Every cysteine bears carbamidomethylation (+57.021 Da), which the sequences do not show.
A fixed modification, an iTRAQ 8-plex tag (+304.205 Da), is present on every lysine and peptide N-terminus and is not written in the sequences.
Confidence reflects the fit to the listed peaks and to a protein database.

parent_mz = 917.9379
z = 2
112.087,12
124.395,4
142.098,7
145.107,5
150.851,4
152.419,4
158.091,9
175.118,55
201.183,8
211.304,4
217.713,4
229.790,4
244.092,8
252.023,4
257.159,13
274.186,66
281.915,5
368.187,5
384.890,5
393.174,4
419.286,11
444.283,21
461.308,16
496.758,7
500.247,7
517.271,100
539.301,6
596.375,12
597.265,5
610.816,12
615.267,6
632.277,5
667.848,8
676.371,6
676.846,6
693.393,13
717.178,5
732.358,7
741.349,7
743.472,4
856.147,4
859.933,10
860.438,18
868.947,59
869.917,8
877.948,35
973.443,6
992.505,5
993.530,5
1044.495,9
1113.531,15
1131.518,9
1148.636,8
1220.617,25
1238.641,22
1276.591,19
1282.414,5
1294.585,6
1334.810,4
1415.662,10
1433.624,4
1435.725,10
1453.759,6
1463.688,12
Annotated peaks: 517.27 is y5, 274.19 is y2, 868.95 is precursor-H3PO4++, 175.12 is y1, 1220.62 is b10-H3PO4, 1276.59 is y14-H3PO4, 461.31 is b1, 1113.53 is y13-H3PO4, 257.16 is y2-NH3, 693.39 is b3-H3PO4, 1463.69 is b13-H3PO4, 112.09 is R-NH3 immonium, 610.82 is b10-H3PO4++, 596.38 is a2, 1415.66 is b12-NH3, 1044.50 is y12, 158.09 is y1-NH3, 244.09 is int. GGE, 667.85 is b12-H3PO4++, 500.25 is y5-NH3, 496.76 is b8-H3PO4++, 732.36 is b13-H3PO4++, 973.44 is y11, 615.27 is y6-NH3, 597.27 is y13-H2O++, 992.51 is b8-H3PO4, 632.28 is y6, 393.17 is y8-NH3++
Proposed peptide: RYS[+79.9663]AGGGGLDGGEVR
Assignment confidence: 0.99
Close rivals: none in contention
Precursor mass error: -3.5 ppm | Share of listed intensity explained: 65% | Bond coverage: 7 of 14 | Order not fixed by the main ion series: Y2-S3, G5-L9, G11-E13

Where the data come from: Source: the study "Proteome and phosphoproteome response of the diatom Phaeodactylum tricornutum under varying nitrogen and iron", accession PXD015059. Sampled organism(s): Phaeodactylum tricornutum. Experimental condition: material: cells; fraction: fraction 2. The data come from LTQ Orbitrap Velos.